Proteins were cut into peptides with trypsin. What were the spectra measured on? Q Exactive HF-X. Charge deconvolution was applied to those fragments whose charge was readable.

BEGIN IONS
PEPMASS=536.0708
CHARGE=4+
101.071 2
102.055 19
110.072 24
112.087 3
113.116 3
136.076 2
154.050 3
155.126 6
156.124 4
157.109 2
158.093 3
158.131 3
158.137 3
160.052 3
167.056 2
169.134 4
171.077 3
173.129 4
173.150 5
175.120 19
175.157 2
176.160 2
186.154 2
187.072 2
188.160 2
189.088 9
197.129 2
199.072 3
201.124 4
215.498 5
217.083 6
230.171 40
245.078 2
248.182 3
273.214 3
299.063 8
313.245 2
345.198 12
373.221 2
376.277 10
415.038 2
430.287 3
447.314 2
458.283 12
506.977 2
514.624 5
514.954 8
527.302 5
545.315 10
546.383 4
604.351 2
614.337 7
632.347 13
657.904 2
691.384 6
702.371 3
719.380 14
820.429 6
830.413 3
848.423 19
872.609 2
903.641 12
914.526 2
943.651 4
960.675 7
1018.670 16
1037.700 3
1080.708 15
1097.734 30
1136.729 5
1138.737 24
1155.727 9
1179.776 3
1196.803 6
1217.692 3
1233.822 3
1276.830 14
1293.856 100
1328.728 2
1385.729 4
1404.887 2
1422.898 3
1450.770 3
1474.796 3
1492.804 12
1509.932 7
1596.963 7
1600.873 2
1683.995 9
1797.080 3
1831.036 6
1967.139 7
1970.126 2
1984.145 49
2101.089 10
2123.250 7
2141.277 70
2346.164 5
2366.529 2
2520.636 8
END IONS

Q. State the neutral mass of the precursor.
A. 2140.254 Da, calculated as (m/z − 1.00728) × 4.

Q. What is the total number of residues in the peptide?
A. A total of 13 residues.

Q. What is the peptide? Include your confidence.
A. [+229.1629]-DLSSSEPVHAK[+229.1629]K[+229.1629]R (0.99)

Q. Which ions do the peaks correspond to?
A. 175.120 = y1, 960.675 = y4, 1097.734 = y5, 1196.803 = y6, 1293.856 = y7, 1422.898 = y8, 1509.932 = y9, 1596.963 = y10, 1683.995 = y11, 1797.080 = y12, 345.198 = b1, 458.283 = b2, 545.315 = b3, 632.347 = b4, 719.380 = b5, 848.423 = b6, 157.109 = y1-H2O, 158.093 = y1-NH3, 872.609 = y3-NH3, 943.651 = y4-NH3, 1080.708 = y5-NH3, 1179.776 = y6-NH3, 1276.830 = y7-NH3, 1404.887 = y8-H2O, 527.302 = b3-H2O, 614.337 = b4-H2O, 830.413 = b6-H2O, 430.287 = a2, 604.351 = a4, 691.384 = a5, 820.429 = a6, 2141.277 = p, 169.134 = internal-PV-CO, 173.129 = internal-LS-CO, 189.088 = internal-SE-CO, 197.129 = internal-PV, 199.072 = internal-SE-H2O, 201.124 = internal-LS, 217.083 = internal-SE, 102.055 = imm. E, 110.072 = imm. H, 112.087 = imm. R-NH3, 230.171 = tag ion

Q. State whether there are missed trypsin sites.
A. 2 missed, following K11 and K12.

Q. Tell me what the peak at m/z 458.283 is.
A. The peak at m/z 458.283 is the ion b2, which here means the first 2 residues (DL), charge 1+.

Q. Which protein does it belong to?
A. Nucleolar complex protein 3 homolog (NOC3L, Q8WTT2), residues 113 to 125.

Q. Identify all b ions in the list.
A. b1, b2, b3, b4, b5 and b6.